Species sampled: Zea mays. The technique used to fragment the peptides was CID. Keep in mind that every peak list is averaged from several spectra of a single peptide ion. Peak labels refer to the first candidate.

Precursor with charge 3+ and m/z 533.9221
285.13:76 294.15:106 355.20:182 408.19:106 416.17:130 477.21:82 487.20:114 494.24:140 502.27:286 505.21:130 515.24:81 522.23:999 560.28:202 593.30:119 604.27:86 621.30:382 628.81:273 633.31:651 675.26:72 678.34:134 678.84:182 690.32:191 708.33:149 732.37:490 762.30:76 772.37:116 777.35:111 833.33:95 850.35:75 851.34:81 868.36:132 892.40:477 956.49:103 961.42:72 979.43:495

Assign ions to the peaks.
y3: 355.20
y4: 502.27
y5: 633.31
y6: 732.37
y7: 892.40
y8: 979.43
b3: 294.15
b4: 408.19
b5: 522.23
b6: 621.30
b7: 708.33
b8: 868.36
y8-H2O: 961.42
b5-NH3: 505.21
b6-NH3: 604.27
b7-H2O: 690.32
b8-H2O: 850.35
a5: 494.24
a6: 593.30
FH internal: 285.13
MFH internal: 416.17
MFHA internal: 487.20
VMFH internal: 515.24
b8-H2O isotope: 851.34

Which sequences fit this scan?
GHVNNVSC[Carbamidomethyl]VMFHAK (prob. 99%)

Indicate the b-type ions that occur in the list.
b3, b4, b5, b6, b7 and b8.

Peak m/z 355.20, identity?
That's y3 at m/z 355.20, in other words the last 3 residues (HAK), charge 1+.

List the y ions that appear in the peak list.
y3, y4, y5, y6, y7 and y8.

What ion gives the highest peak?
That's b5 at m/z 522.23, in other words the first 5 residues (GHVNN), charge 1+.